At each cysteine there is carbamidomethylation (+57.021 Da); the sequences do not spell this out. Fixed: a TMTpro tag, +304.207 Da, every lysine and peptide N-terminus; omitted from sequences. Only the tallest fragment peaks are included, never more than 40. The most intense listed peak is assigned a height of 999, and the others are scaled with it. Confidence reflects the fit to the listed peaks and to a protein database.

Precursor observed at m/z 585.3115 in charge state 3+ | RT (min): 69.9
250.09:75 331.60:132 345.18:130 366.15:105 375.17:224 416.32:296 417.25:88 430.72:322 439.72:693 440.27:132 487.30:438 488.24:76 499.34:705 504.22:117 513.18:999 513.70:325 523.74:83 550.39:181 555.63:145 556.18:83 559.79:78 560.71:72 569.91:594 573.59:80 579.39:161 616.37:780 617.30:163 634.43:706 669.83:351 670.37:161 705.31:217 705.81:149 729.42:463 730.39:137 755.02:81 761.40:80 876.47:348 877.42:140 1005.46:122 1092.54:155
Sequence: GHYSEFLEAAVAR
ID confidence: 0.99
Share of listed intensity explained: 81%
From protein: Aldehyde dehydrogenase (KY5_0560, A0A291Q245)
Precursor neutral mass: 1752.913 Da
Stretches of unproven order: G1-H2, A12-R13
Assignments:
b2++: 250.09
b3++: 331.60
y3+: 345.18
b4++: 375.17
y4+: 416.32
y4+ M+1: 417.25
b5++: 439.72
y5+: 487.30
y5+ M+1: 488.24
b2+: 499.34
b6-H2O++: 504.22
b6++: 513.18
b7++: 569.91
precursor-H2O+++: 579.39
y6+: 616.37
y6+ M+1: 617.30
b8++ or a3+: 634.43
b9++: 669.83
b10++: 705.31
y7+: 729.42
y7+ M+1: 730.39
b11++: 755.02
y8+: 876.47
y8+ M+1: 877.42
y9+: 1005.46
y10+: 1092.54

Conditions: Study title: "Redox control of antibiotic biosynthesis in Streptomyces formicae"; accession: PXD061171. Source species: Streptomyces formicae. Recorded for this sample: material: whole-cell biomass; medium: SFM agar; time: 5 days growth. Protein digestion was performed with trypsin. The fragmentation method was CID, and the measurements were made on Orbitrap Eclipse. Fragments were measured at unit resolution, so match them within 0.5 m/z.